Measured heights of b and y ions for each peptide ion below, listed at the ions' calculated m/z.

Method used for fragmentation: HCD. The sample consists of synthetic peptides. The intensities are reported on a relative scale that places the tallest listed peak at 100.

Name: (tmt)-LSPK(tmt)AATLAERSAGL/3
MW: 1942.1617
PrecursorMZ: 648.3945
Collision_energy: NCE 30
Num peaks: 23
132.102 12 y1
189.123 30 y2
260.160 7 y3
343.254 74 b1
347.193 4 y4
430.286 56 b2
442.802 41 b4 2+
478.321 50 b5 2+
503.294 37 y5
513.839 62 b6 2+
564.363 64 b7 2+
620.905 71 b8 2+
632.336 7 y6
656.424 70 b9 2+
703.373 21 y7
708.922 6 y12 2+
720.945 57 b10 2+
757.449 67 y13 2+
800.965 100 y14 2+
816.457 15 y8
917.505 19 y9
988.542 10 y10
1059.579 8 y11

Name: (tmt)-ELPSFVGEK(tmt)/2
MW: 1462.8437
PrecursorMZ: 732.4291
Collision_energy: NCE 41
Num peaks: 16
359.213 100 b1
376.276 28 y1
472.297 31 b2
505.318 6 y2
562.340 27 y3
569.350 3 b3
656.382 9 b4
661.408 10 y4
803.450 8 b5
808.477 7 y5
895.509 7 y6
902.518 3 b6
959.540 1 b7
992.561 19 y7
1088.583 1 b8
1105.646 3 y8

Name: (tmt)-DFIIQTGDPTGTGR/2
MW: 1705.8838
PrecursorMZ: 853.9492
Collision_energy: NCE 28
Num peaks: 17
175.119 2 y1
345.197 10 b1
390.210 1 y4
492.266 7 b2
588.310 100 y6
605.350 15 b3
718.434 10 b4
760.358 3 y8
846.492 8 b5
861.406 4 y9
947.540 3 b6
989.465 4 y10
1004.561 1 b7
1102.549 6 y11
1119.588 43 b8
1215.633 2 y12
1362.701 3 y13

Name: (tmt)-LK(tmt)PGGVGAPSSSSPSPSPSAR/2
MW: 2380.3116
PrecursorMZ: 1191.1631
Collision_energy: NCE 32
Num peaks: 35
175.119 12 y1
246.156 2 y2
343.254 18 b1
430.241 10 y4
614.326 9 y6
700.512 100 b2
748.945 3 b12 2+
792.461 2 b13 2+
798.410 15 y8
854.586 4 b4
884.504 2 b15 2+
885.442 8 y9
911.608 7 b5
972.474 5 y10
976.546 5 b17 2+
1010.676 12 b6
1020.040 33 y20 2+
1059.506 4 y11
1067.698 7 b7
1104.107 3 b20 2+
1138.735 20 b8
1146.539 2 y12
1243.591 27 y13
1314.628 5 y14
1322.820 3 b10
1371.650 17 y15
1409.852 3 b11
1470.718 4 y16
1496.884 4 b12
1527.740 3 y17
1583.916 9 b13
1584.761 7 y18
1681.814 88 y19
1768.000 4 b15
1952.085 2 b17

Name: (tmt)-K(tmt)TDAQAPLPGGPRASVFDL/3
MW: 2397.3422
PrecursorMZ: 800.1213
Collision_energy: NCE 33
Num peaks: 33
132.102 3 y1
247.129 8 y2
294.218 2 b1 2+
344.742 2 b2 2+
394.197 1 y3
402.255 69 b3 2+
437.774 14 b4 2+
501.803 95 b5 2+
537.321 100 b6 2+
558.296 6 y11 2+
585.848 27 b7 2+
587.428 3 b1
642.390 33 b8 2+
663.364 2 y13 2+
719.427 2 b10 2+
747.938 2 b11 2+
803.503 6 b3
874.540 3 b4
904.489 1 y8
953.549 1 b15 2+
961.510 1 y9
1002.598 10 b5
1003.083 2 b16 2+
1018.532 3 y10
1073.635 10 b6
1076.618 2 b17 2+
1115.584 33 y11
1134.131 1 b18 2+
1228.668 3 y12
1283.772 3 b8
1325.721 15 y13
1396.758 3 y14
1595.854 1 y16

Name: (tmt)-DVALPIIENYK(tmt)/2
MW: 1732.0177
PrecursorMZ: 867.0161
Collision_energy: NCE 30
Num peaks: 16
345.197 33 b1
376.276 22 y1
444.266 30 b2
515.303 78 b3
539.339 11 y2
553.326 4 y7 2+
628.387 100 b4
653.382 19 y3
725.440 4 b5
782.425 11 y4
838.524 7 b6
895.509 7 y5
951.608 4 b7
1105.646 52 y7
1218.729 7 y8
1289.767 7 y9

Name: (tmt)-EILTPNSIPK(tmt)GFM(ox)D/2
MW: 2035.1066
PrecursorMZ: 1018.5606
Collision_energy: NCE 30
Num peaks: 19
359.213 34 b1
472.297 40 b2
585.381 50 b3
675.850 4 y10 2+
686.429 100 b4
776.479 23 b10 2+
804.990 8 b11 2+
878.524 16 b12 2+
897.524 4 b6
939.481 64 y6
952.042 12 b13 2+
984.556 16 b7
1052.565 5 y7
1097.640 30 b8
1139.597 4 y8
1253.640 2 y9
1350.693 35 y10
1451.740 8 y11
1564.824 3 y12

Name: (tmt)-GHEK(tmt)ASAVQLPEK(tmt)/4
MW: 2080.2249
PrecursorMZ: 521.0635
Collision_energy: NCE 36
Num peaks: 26
277.150 1 b3 2+
301.689 38 y3 2+
304.189 5 b4 3+
327.868 9 b5 3+
356.878 13 b6 3+
358.231 2 y4 2+
376.276 30 y1
380.557 20 b7 3+
413.580 9 b8 3+
424.251 3 b2
455.779 4 b4 2+
456.266 11 b9 3+
491.298 13 b5 2+
493.961 2 b10 3+
505.318 25 y2
507.313 1 y7 2+
526.312 3 b11 3+
534.814 14 b6 2+
553.293 1 b3
570.332 61 b7 2+
602.371 100 y3
619.867 60 b8 2+
683.896 73 b9 2+
715.455 9 y4
740.438 6 b10 2+
1238.726 1 b8

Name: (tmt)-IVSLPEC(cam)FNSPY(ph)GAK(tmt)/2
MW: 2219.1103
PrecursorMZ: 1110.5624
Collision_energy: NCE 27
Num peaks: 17
343.254 22 b1
376.276 31 y1
442.323 25 b2
447.313 5 y2
504.334 6 y3
529.355 26 b3
642.439 100 b4
789.847 12 y11 2+
844.417 29 y5
868.534 16 b6
931.449 21 y6
1045.492 9 y7
1175.633 6 b8
1289.676 12 b9
1376.708 14 b10
1578.686 68 y11
1778.802 12 y13

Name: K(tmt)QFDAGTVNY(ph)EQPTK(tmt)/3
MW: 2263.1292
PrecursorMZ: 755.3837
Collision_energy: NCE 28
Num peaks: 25
287.692 9 y3 2+
374.713 2 b4 2+
376.276 12 y1
477.323 5 y2
486.324 4 b2
489.266 9 b7 2+
538.801 5 b8 2+
574.376 100 y3
594.779 9 y7 2+
633.392 4 b3
644.313 3 y8 2+
702.435 13 y4
717.337 22 b10 2+
723.347 5 y10 2+
748.419 8 b4
781.858 9 b11 2+
819.456 10 b5
831.477 17 y5
845.887 11 b12 2+
876.478 5 b6
977.525 11 b7
1074.507 6 y6
1076.594 20 b8
1188.550 11 y7
1562.709 2 b11

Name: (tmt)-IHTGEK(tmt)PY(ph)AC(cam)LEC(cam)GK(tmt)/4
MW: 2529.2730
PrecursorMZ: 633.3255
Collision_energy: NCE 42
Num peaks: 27
217.152 2 y2 2+
240.660 7 b2 2+
291.184 6 b3 2+
297.168 8 y3 2+
319.695 4 b4 2+
343.254 29 b1
375.566 20 b6 3+
376.276 32 y1
384.216 12 b5 2+
407.917 6 b7 3+
433.297 90 y2
480.313 22 b2
488.927 23 b8 3+
512.606 13 b9 3+
562.845 100 b6 2+
565.949 3 b10 3+
581.361 5 b3
593.328 84 y3
611.371 3 b7 2+
638.382 3 b4
722.370 29 y4
732.886 9 b8 2+
767.425 11 b5
768.405 16 b9 2+
835.455 7 y5
848.420 5 b10 2+
1124.683 2 b6

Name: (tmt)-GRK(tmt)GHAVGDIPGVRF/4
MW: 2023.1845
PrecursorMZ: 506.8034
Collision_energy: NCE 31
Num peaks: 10
288.169 19 y5 2+
388.917 8 b7 3+
446.267 100 b9 3+
478.277 8 y4
483.961 23 b10 3+
535.319 8 b12 3+
575.330 35 y5
668.896 19 b9 2+
688.414 8 y6
725.438 8 b10 2+